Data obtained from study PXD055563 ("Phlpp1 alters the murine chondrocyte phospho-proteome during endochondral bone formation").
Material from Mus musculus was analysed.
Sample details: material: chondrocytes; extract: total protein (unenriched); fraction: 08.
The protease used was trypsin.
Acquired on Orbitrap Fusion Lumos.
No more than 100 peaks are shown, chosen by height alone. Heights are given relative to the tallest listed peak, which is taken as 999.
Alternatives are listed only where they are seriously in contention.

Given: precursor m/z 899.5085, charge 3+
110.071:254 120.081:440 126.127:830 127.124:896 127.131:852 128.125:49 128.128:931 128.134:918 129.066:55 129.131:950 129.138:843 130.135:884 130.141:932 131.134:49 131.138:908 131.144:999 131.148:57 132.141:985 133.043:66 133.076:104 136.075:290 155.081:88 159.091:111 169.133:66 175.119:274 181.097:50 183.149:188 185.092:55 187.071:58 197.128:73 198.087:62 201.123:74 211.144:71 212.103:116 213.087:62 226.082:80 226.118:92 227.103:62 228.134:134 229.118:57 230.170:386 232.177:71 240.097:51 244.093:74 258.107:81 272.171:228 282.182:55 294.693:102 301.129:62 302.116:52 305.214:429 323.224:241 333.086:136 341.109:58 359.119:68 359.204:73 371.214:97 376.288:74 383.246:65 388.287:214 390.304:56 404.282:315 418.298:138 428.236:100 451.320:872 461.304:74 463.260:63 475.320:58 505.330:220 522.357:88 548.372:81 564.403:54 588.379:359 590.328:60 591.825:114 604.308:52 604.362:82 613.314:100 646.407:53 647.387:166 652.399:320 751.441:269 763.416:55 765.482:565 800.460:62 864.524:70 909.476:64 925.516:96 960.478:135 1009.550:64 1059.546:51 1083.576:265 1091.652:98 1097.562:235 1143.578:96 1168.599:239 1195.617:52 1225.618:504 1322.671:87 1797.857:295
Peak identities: {"110.071": "imm H", "120.081": "imm F", "126.127": "reporter ion", "127.124": "reporter ion", "127.131": "reporter ion", "128.125": "reporter ion", "128.128": "reporter ion", "128.134": "reporter ion", "129.066": "internal AG", "129.131": "reporter ion", "129.138": "reporter ion", "130.135": "reporter ion", "130.141": "reporter ion", "131.134": "reporter ion", "131.138": "reporter ion", "131.144": "reporter ion", "131.148": "reporter ion", "132.141": "reporter ion", "133.043": "imm C(cam)", "136.075": "imm Y", "155.081": "internal GP", "183.149": "internal PL-CO", "187.071": "internal DA", "211.144": "internal PL", "226.118": "internal AGP", "228.134": "internal AVG", "244.093": "internal GDA", "282.182": "internal PLA", "294.693": "y_2²⁺", "301.129": "internal YH", "305.214": "whole tag", "333.086": "internal C(+57.02)GD", "376.288": "a_1", "404.282": "b_1", "451.320": "y_1", "505.330": "b_2", "588.379": "y_2", "652.399": "b_3", "751.441": "y_3", "765.482": "b_4", "864.524": "y_4", "925.516": "b_5", "1091.652": "y_7", "1097.562": "b_7", "1168.599": "b_8", "1225.618": "b_9", "1322.671": "b_10"}
Candidate: (+304.21)-VTFLC(+57.02)GDAGPLAVGAVIYHK(+304.21)
Match confidence: 0.99
Modifications: a TMTpro tag on the N-terminus, carbamidomethylation on C5 and a TMTpro tag on K20; Formula: C112[13C]14H200N26[15N]4O32S; Theoretical neutral mass: 2695.5017 Da; Precursor mass error: +0.7 ppm; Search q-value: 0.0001; Protein: LanC-like protein 2 (Lancl2, Q9JJK2); Species: Mus musculus; Measured neutral mass: 2695.504 Da; Residues whose order the peaks leave open: G6-D7, L11-V13, G14-V16